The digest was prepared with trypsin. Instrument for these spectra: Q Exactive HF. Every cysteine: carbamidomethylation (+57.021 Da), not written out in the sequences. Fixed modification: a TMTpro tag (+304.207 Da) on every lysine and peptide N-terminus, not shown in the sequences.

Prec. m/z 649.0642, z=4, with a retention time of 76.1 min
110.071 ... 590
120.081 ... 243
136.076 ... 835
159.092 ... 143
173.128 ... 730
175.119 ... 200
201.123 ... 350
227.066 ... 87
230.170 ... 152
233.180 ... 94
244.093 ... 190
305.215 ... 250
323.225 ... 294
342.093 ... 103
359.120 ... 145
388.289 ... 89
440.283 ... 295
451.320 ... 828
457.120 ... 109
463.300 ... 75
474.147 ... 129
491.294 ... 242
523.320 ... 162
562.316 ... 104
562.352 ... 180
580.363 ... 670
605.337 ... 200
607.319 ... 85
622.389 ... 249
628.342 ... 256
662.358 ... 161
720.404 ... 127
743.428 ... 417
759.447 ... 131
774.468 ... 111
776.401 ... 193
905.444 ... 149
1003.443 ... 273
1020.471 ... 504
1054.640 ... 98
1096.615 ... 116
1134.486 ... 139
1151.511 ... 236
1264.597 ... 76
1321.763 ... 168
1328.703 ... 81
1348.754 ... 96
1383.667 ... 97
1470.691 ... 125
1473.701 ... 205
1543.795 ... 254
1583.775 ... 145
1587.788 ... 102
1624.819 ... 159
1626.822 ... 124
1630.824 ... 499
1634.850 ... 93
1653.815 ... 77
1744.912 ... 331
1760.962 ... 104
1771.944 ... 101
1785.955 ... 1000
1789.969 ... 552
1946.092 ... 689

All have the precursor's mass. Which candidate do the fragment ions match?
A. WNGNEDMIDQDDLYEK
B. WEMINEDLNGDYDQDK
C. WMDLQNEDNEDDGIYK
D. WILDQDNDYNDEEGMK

Answer: A
Matched fragment ions of the b and y series: 11 for A, 2 for B, 2 for C and 2 for D.

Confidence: secure
Fragment matches:
immonium Y	136.076
immonium W	159.092
tag ion	305.215
int. NED	359.120
y1	451.320
a1	463.300
int. DQDD	474.147
b1	491.294
y2-H2O	562.352
y2	580.363
b2	605.337
b3	662.358
y3	743.428
b4	776.401
b5	905.444
b6-NH3	1003.443
b6	1020.471
b7-NH3	1134.486
b7	1151.511
b8	1264.597